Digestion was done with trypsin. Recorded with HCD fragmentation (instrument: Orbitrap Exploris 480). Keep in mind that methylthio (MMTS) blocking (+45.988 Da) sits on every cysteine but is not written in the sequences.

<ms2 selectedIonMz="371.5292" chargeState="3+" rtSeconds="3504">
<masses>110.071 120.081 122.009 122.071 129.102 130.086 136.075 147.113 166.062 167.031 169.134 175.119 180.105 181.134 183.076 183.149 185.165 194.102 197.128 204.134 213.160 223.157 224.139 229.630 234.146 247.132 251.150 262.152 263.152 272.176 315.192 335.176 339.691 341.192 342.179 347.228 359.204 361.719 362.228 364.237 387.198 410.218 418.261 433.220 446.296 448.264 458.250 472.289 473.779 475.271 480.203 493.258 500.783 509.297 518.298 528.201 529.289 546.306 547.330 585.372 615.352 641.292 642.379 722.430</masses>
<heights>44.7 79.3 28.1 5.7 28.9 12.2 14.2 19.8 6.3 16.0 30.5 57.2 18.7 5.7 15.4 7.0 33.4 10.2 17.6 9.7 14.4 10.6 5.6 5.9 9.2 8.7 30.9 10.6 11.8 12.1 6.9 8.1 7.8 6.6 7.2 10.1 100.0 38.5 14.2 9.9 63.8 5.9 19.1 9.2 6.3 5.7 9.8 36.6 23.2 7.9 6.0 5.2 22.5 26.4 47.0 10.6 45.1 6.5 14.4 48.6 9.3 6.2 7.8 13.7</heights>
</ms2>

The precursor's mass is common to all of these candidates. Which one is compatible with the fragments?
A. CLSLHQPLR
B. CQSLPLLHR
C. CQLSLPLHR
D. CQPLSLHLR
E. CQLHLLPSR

E, which is CQLHLLPSR. b and y ions matched: 1 for A, 2 for B, 4 for C, 2 for D and 11 for E.

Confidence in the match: high
Ion assignments:
* 110.07 = imm H
* 122.01 = a1
* 175.12 = y1
* 180.11 = y3^2
* 262.15 = y2
* 341.19 = y3-H2O
* 342.18 = y3-NH3
* 359.20 = y3
* 361.72 = y6^2
* 364.24 = internal LHL
* 418.26 = y7^2
* 472.29 = y4
* 473.78 = y8-NH3^2
* 528.20 = b4
* 585.37 = y5
* 641.29 = b5
* 722.43 = y6